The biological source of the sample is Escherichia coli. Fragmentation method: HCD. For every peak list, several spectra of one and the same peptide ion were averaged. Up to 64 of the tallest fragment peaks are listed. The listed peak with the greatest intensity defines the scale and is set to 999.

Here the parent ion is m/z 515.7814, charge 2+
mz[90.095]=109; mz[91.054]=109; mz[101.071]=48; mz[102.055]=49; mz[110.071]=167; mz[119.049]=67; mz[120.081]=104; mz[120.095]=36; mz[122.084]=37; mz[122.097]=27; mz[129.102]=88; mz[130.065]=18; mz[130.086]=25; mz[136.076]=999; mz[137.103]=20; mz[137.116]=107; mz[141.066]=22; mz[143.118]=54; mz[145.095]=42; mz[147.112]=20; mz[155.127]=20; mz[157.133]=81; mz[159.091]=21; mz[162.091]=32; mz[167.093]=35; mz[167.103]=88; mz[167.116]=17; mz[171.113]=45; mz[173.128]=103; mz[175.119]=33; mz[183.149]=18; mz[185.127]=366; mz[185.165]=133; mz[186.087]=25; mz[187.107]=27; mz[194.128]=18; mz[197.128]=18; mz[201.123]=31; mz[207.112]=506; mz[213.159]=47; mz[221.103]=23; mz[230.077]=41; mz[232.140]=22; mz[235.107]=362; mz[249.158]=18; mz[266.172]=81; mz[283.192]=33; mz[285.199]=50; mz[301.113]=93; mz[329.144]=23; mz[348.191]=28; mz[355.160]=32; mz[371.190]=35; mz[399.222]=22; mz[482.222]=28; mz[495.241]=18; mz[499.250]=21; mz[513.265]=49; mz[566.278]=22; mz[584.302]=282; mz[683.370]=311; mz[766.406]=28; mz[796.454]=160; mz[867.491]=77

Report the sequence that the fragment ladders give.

With m/z 515.7814 and charge 2+, the precursor has a neutral mass of 1029.548 Da.

y series, read from the C-terminus, starting from water plus a proton (19.018):
y1 185.127: +166.109 = R(+10.01)
y3 399.222: +214.095 = a gap that may be D + V (this step gives no order)
y4 513.265: +114.043 = N
y5 584.302: +71.037 = A
y6 683.370: +99.068 = V
y7 796.454: +113.084 = L/I
y8 867.491: +71.037 = A
The last y ion falls 163.06 short of MH+, which corresponds to Y

Stepping through the b ions from the N-terminus, beginning from a proton (1.007):
b2 235.107: +234.100 = a gap that may be A + Y, or F + S, or H + P (this step gives no order)
b3 348.191: +113.084 = L/I

Result: YALVAN{214.095}R(+10), incomplete where a mass is shown. Each L may be isoleucine.

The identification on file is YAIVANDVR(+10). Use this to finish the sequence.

214.095 = DV (calculated 214.095)
Total: 1029.548 Da calculated, 1029.548 Da from the precursor.

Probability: 99%
Ion assignments:
y1	185.13
y3	399.22
y4	513.27
y5	584.30
y6	683.37
y7	796.45
y8	867.49
b2	235.11
b3	348.19
y1-H2O	167.12
a2	207.11
internal VA-CO	143.12
internal VA	171.11
internal IV-CO	185.17
internal AN	186.09
internal IV	213.16
internal ND	230.08
internal AND	301.11
internal NDV	329.14
imm. Y	136.08